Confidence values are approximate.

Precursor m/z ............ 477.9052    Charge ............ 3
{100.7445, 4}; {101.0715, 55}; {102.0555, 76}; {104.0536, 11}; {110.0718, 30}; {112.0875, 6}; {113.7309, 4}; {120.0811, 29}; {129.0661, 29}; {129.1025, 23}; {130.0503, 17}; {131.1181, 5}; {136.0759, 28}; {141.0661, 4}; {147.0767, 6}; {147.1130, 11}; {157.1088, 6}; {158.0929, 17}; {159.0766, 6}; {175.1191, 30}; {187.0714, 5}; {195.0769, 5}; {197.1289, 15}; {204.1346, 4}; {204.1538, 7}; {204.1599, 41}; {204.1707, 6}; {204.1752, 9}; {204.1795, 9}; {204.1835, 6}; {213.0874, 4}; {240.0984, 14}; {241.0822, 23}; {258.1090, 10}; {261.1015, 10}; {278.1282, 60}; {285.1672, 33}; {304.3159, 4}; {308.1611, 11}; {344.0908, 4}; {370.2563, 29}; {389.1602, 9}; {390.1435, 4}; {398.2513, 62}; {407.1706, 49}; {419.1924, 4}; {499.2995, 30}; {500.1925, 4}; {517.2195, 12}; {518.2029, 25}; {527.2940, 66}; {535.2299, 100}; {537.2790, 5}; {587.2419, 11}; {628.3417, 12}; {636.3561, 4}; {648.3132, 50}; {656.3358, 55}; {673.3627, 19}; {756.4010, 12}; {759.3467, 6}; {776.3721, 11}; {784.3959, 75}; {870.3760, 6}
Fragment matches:
y1: 175.1191
y2: 278.1282
y3: 407.1706
y4: 535.2299
y5: 648.3132
y6: 776.3721
b2: 285.1672
b3: 398.2513
b4: 527.2940
b5: 656.3358
b6: 784.3959
y1-H2O: 157.1088
y1-NH3: 158.0929
y2-NH3: 261.1015
y3-H2O: 389.1602
y3-NH3: 390.1435
y4-H2O: 517.2195
y4-NH3: 518.2029
y6-NH3: 759.3467
a3: 370.2563
a4: 499.2995
a5: 628.3417
a6: 756.4010
EQ-H2O internal: 240.0984
EQ internal: 258.1090
Q immonium: 101.0715
E immonium: 102.0555
R-NH3 immonium: 112.0875
Interpretation: RQIEEQLQECR, 99%
Molecular formula: C57H98N20O21S; Theoretical neutral mass: 1430.6936 Da; Mass error: +0.1 ppm; Cleavages seen: 9 of 10; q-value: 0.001; Measured neutral mass: 1430.694 Da; Stretches of unproven order: R1-Q2

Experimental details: Digestion enzyme: trypsin. Mass spectrometer: Q Exactive.